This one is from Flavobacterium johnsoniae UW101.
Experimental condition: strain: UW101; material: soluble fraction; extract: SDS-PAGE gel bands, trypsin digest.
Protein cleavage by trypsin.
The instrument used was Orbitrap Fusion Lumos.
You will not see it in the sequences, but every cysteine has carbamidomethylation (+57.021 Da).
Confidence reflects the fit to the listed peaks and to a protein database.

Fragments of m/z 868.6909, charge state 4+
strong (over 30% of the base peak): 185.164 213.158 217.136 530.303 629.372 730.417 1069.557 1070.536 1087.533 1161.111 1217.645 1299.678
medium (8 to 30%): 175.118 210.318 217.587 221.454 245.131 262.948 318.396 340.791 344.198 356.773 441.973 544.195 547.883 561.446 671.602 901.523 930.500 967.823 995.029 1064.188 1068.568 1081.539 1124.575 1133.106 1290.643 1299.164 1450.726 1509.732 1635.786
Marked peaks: y1 +R = 175.118, y5 = 530.303, y6 +V = 629.372, y7 +T = 730.417, y12 = 1217.645, y17++ = 930.500, y18++ +E = 995.029, y19++ +F = 1068.568, y21++ +GK = 1161.111, y23++ +FE = 1299.164, y26++ +STD = 1450.726, b2 +VI = 213.158, b3 +M = 344.198, y23-NH3++ = 1290.643, a2 = 185.164, int IM-CO = 217.136, int IM = 245.131
Ranked matches:
  VIMIDSTDFEGKFEFRPLEPGYGLTVGNALR - highly likely
Mods: none
Chemical formula: C158H243N39O47S
Share of listed intensity explained: 55%
Bond coverage: 13 of 30
From protein: DNA-directed RNA polymerase subunit alpha (rpoA, A5FN15)
Location: 12-42
Organism: Flavobacterium johnsoniae
Measured neutral mass: 3470.734 Da
Order not fixed by the main ion series: V1-I2, I4-D5, S6-D8, F9-E10, G11-K12, F15-E19, P20-L24, G27-L30